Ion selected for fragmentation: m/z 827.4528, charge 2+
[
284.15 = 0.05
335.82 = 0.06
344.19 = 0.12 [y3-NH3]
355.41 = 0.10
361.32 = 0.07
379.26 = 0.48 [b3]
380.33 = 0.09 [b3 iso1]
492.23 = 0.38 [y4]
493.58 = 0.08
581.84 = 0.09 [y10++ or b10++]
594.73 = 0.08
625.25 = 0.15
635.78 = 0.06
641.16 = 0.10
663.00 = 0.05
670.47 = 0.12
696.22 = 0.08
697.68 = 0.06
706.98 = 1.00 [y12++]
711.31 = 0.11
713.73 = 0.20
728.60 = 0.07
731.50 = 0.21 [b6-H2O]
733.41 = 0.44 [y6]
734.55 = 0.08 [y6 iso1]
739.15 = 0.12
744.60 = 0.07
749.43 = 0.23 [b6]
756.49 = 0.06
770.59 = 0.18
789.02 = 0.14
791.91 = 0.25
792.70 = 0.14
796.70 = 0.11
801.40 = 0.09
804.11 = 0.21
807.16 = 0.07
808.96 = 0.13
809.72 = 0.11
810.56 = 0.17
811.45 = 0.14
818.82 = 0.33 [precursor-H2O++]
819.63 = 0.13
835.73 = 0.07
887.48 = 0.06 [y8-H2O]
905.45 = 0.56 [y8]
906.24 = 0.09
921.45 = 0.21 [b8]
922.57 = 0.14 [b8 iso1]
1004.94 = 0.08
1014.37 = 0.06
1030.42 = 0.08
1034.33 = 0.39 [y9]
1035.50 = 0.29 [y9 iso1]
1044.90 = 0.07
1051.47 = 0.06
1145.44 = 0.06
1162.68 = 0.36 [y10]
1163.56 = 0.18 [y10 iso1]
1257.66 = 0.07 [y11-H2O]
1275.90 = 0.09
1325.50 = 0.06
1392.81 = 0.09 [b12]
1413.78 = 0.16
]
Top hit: LQHLKEGDQLMVSR
P(correct): 99%
Modifications: none
Calculated mass: 1652.8668 Da
Precursor error: +14.6 ppm
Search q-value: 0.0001

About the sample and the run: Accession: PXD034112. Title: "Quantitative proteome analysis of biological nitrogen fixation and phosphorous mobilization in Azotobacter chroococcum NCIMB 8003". The sample: organism: Azotobacter chroococcum; strain: NCIMB 8003; material: cells. Proteins were digested with trypsin. Instrument: Orbitrap Fusion (fragmentation by CID). Fragment tolerance: 0.5 m/z.